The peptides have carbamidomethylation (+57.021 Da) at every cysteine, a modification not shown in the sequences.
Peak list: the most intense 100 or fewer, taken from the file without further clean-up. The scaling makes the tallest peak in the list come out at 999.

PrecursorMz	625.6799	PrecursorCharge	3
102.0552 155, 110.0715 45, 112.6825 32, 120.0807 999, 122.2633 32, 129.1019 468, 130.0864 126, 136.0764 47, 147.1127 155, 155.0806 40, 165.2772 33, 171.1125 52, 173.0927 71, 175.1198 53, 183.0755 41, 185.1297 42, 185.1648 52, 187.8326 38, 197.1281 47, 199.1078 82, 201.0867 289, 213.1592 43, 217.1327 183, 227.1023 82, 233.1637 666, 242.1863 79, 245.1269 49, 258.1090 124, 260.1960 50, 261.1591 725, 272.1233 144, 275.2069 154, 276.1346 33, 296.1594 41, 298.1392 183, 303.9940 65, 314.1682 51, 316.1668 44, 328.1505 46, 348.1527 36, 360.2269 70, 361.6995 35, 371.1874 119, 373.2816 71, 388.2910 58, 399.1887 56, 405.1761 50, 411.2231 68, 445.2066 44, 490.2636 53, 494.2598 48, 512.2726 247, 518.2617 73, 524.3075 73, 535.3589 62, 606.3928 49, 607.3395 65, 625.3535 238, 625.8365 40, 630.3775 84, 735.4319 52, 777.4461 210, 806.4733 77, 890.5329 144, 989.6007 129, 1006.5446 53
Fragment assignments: 102.06 (E immonium), 120.08 (F immonium), 129.10 (y1-H2O), 130.09 (y1-NH3), 147.11 (y1), 171.11 (a2), 199.11 (b2), 272.12 (int(AEA)), 275.21 (y2), 296.16 (int(EAL-H2O)), 298.14 (int(PEA)), 314.17 (int(EAL)), 316.17 (int(PFA)), 328.15 (b3), 348.15 (int(FAE)), 388.29 (y3), 399.19 (b4), 411.22 (int(PEAL)), 445.21 (int(PFAE)), 494.26 (b5-H2O), 512.27 (b5), 524.31 (int(PEALL)), 535.36 (y4), 606.39 (y5), 607.34 (b6-H2O), 735.43 (y6), 806.47 (y7), 1006.54 (y9)
Peptide call: TPEALLPFAEAEAFLKK
Chance of being right: 99%
Modified residues: none; Elemental formula: C89H139N19O25; Cleavages seen: 12 of 16; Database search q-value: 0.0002; Source protein: MAP7 domain containing 1 (MAP7D1, A0ABI7YBN2); Position in protein: 815-831; Species: Felis catus
Probably mixed in: LFVLFGAEILK, 2+, precursor 625.38. Ions: 260.20 (y2), 261.16 (b2), 360.23 (b3), 373.28 (y3), 630.38 (y6), 777.45 (y7), 890.53 (y8), 989.60 (y9)

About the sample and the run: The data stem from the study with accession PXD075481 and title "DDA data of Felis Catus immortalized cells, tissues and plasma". Organism(s): Felis catus. Sample details: material: brain tissue; health: healthy. Digest: trypsin. Tandem mass spectra were obtained on Q Exactive HF by means of HCD fragmentation.